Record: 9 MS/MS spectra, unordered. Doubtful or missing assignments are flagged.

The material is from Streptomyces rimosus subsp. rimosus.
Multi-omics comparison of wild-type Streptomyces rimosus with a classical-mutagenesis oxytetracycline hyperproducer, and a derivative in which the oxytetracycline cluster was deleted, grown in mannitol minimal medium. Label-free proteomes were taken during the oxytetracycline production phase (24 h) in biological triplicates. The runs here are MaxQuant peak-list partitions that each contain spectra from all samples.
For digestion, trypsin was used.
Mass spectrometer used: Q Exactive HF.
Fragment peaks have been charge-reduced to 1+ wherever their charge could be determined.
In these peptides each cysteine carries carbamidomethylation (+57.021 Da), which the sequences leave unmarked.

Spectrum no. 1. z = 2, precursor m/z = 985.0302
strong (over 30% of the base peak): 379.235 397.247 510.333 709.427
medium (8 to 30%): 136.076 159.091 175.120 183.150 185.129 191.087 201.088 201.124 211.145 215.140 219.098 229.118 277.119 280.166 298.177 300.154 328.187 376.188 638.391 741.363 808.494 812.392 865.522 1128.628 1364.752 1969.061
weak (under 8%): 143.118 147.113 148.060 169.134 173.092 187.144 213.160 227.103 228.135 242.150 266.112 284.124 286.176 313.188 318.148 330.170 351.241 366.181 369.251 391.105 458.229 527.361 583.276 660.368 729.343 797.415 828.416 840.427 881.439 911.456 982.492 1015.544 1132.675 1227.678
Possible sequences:
* (+26)-IASVLQAVGATLDAEATLAE	strong, 90%
Mods: an acetaldehyde adduct on the N-terminus; Backbone bonds with an ion: 10 of 19; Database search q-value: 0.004
Fragment annotation:
148.060: y1
173.092: internal-AT
183.150: a2
185.129: internal-LA
187.144: internal-TL-CO
201.088: y2-H2O
201.124: internal-LD-CO
211.145: b2
213.160: internal-VL
215.140: internal-TL
219.098: y2
228.135: internal-AVG
229.118: internal-LD
242.150: internal-LQ
280.166: b3-H2O
286.176: internal-ATL
298.177: b3
300.154: internal-LDA
313.188: internal-LQA
330.170: internal-TLD
369.251: a4
379.235: b4-H2O
397.247: b4
510.333: b5
638.391: b6
709.427: b7
808.494: b8
865.522: b9
1132.675: b12-H2O
1969.061: p

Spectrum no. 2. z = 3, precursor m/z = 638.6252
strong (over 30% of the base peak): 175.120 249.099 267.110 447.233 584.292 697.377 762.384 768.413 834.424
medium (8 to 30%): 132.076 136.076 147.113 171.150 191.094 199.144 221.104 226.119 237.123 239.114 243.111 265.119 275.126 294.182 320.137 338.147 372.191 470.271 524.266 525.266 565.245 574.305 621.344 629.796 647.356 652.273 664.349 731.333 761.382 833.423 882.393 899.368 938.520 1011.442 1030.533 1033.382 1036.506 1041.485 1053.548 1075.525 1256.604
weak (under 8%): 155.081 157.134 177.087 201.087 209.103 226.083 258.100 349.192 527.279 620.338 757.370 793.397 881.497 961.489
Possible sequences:
* EHAMGSTM(ox)N(deam)GIALHGNTR	weak, 55%
* EHAM(ox)GSTMN(deam)GIALHGNTR	weak, 40%
Fragment annotation, assuming the first:
175.120: y1
209.103: internal-HA
239.114: a2
249.099: b2-H2O
267.110: b2
320.137: b3-H2O
338.147: b3
349.192: y6++
447.233: y4
527.279: y10++
584.292: y5
697.377: y6
768.413: y7
881.497: y8
938.520: y9
1033.382: b10
1053.548: y10

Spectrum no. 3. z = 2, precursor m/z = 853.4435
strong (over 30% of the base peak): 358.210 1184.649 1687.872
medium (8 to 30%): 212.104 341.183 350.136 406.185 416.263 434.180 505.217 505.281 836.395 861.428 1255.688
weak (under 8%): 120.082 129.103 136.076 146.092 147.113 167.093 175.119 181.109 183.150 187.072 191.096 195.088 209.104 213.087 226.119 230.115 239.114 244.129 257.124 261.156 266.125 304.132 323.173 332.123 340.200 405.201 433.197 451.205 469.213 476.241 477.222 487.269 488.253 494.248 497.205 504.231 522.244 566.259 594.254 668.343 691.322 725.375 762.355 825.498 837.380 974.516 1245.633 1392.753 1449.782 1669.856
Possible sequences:
* QQGHAPLLVACDLQR	very strong, 99%
Mods: only the fixed ones; Molecular formula: C72H120N24O22S; Backbone bonds with an ion: 10 of 14; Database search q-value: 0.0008
Fragment annotation:
175.119: y1
239.114: b2-H2O
257.124: b2
266.125: internal-GHA
416.263: y3
433.197: b4-H2O
434.180: b4-NH3
451.205: b4
494.248: a5
504.231: b5-H2O
505.217: b5-NH3
522.244: b5
691.322: y5
725.375: y13++
762.355: y6
861.428: y7
974.516: y8
1184.649: y10
1255.688: y11
1392.753: y12
1449.782: y13

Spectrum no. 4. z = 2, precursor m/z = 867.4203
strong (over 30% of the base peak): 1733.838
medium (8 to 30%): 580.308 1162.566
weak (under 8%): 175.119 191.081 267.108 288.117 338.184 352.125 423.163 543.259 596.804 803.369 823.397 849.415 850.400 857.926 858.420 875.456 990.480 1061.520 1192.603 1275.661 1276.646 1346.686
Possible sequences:
* QGN(deam)SALTADDKESAVAR	moderate, 65%
* Q(deam)GNSALTADDKESAVAR	very weak, 15%
* none of these	very weak, 20%
Fragment annotation, assuming the first:
175.119: y1
858.420: p-H2O++
875.456: y8
990.480: y9
1061.520: y10
1162.566: y11
1275.661: y12
1346.686: y13

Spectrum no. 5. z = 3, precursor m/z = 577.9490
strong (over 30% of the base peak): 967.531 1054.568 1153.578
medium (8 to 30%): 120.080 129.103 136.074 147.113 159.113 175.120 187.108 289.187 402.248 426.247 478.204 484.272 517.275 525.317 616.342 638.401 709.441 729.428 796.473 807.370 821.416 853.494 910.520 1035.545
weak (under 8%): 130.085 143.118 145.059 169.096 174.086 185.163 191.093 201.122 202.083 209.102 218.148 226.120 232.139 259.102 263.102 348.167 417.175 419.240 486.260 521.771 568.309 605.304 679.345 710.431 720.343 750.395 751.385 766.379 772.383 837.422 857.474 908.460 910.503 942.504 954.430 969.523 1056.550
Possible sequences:
* CKDDLDQGAIVDAVGR	strong, 90%
Mods: only the fixed ones; Molecular formula: C70H118N22O27S; Backbone bonds with an ion: 6 of 15; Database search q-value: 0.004; Specificity: one end was not made by the enzyme
Fragment annotation:
175.120: y1
232.139: y2
402.248: y4
484.272: y10-H2O++
517.275: y5
616.342: y6
729.428: y7
967.531: y10-H2O

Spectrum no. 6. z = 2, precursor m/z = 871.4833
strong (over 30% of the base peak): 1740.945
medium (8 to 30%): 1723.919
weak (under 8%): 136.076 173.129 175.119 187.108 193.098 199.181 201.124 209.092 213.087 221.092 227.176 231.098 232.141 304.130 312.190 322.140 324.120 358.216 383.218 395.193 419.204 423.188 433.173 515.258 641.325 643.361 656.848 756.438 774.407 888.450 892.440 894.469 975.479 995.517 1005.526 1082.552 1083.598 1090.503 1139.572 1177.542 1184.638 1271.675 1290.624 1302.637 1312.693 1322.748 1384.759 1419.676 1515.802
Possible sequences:
* ILMLSSNNILKPADGR	strong, 90%
Mods: none; Molecular formula: C75H132N22O23S; Backbone bonds with an ion: 8 of 15; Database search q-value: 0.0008
Fragment annotation:
175.119: y1
199.181: a2
227.176: b2
232.141: y2
358.216: b3
515.258: y5
756.438: y7
1184.638: y11
1271.675: y12
1384.759: y13
1515.802: y14

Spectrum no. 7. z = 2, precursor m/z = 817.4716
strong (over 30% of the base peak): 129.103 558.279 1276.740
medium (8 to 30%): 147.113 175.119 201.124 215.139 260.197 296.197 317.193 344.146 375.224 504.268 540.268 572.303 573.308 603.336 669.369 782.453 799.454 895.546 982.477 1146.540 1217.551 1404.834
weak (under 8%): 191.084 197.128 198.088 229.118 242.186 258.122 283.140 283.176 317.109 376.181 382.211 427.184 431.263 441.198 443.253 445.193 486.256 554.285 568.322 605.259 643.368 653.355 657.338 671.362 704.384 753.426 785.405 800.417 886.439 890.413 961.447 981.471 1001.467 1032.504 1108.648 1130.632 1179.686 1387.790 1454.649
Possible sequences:
* DIKPANVIITHGGAVK with an M+1 precursor	strong, 90%
Mods: none; Molecular formula: C73H125N21O21; Backbone bonds with an ion: 10 of 15; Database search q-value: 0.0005
Fragment annotation:
129.103: y1-H2O
147.113: y1
201.124: a2
229.118: b2
283.140: internal-PAN
382.211: internal-PANV
431.263: y5
568.322: y6
669.369: y7
782.453: y8
895.546: y9
1108.648: y11
1179.686: y12
1276.740: y13
1404.834: y14

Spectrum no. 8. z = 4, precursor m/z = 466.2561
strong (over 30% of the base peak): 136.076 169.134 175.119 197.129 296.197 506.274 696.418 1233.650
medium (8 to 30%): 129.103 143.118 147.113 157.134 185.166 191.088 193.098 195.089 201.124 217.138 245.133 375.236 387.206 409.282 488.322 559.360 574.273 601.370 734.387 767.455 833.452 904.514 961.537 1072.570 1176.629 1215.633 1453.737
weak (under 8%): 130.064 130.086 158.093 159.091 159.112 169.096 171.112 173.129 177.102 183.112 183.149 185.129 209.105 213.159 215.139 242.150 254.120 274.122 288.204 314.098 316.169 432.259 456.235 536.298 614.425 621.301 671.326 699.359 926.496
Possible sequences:
* (+26)-VAVLGYGSQGHAHALSLR	strong, 85%
* none of these	very weak, 15%
Mods: an acetaldehyde adduct on the N-terminus; Backbone bonds with an ion: 14 of 17; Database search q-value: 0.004
Fragment annotation:
136.076: imm(Y)
143.118: internal-AV-CO
157.134: internal-AL-CO
158.093: y1-NH3
169.134: a2
171.112: internal-AV
173.129: internal-LS-CO
175.119: y1
183.112: internal-LS-H2O
185.129: internal-AL
185.166: internal-VL-CO
195.089: internal-GH
197.129: b2
201.124: internal-LS
209.105: internal-HA
213.159: internal-VL
288.204: y2
296.197: b3
375.236: y3
409.282: b4
488.322: y4
536.298: y10-H2O++
559.360: y5
696.418: y6
767.455: y7
833.452: y16++
904.514: y8
961.537: y9
1072.570: y10-NH3
1176.629: y11
1215.633: y12-H2O
1233.650: y12
1453.737: y14

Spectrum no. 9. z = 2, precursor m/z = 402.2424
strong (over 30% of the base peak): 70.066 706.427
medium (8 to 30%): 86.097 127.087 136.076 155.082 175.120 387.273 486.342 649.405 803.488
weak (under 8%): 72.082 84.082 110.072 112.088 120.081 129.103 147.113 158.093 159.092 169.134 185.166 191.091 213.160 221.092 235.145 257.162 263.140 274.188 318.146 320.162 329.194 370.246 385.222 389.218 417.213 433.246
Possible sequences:
* PGYVLVR	very strong, 99%
Mods: none; Molecular formula: C38H62N10O9; Backbone bonds with an ion: 6 of 6; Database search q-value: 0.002; Specificity: one end was not made by the enzyme
Fragment annotation:
70.066: imm(P)
72.082: imm(V)
86.097: imm(L/I)
112.088: imm(R-NH3)
127.087: a2
136.076: imm(Y)
155.082: b2
158.093: y1-NH3
175.120: y1
185.166: internal-VL-CO
213.160: internal-VL
221.092: internal-GY
235.145: internal-YV-CO
257.162: y2-NH3
263.140: internal-YV
274.188: y2
318.146: b3
320.162: internal-GYV
370.246: y3-NH3
387.273: y3
389.218: a4
417.213: b4
433.246: internal-GYVL
486.342: y4
649.405: y5
706.427: y6